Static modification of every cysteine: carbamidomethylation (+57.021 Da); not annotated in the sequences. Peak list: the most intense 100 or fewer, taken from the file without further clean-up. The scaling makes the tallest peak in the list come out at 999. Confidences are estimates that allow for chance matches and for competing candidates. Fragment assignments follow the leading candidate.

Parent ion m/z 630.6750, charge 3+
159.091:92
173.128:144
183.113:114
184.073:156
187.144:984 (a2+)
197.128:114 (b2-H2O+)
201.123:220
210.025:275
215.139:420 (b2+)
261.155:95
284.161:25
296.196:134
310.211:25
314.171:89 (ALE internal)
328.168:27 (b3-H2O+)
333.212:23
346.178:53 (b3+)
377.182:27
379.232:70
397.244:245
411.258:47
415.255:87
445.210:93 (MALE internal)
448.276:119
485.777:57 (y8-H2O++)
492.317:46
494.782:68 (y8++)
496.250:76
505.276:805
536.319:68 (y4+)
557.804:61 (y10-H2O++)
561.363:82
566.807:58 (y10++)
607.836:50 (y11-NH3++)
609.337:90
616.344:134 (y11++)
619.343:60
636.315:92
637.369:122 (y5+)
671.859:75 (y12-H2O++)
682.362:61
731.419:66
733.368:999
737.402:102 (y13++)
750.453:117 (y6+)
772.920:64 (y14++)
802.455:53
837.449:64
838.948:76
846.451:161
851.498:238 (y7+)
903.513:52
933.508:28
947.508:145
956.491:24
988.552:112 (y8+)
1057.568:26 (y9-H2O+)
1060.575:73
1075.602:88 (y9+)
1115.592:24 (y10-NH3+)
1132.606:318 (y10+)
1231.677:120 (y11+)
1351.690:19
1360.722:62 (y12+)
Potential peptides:
  TLMALEVGSHTLTFTLR - 0.99
Modified residues: none
Chemical formula: C84H140N22O25S
Error: -2.6 ppm
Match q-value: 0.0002
From protein: Complement C5 isoform X1 (c5, A0A1S3PRG9)
Residues: 912-928
Neutral mass: 1889.003 Da
Stretches of unproven order: T1-L2, F14-R17

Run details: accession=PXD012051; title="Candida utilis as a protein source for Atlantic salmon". Sample source (organism): Salmo salar. Sample conditions: material: blood plasma. The digest was prepared with trypsin. The peptides were measured on Q Exactive.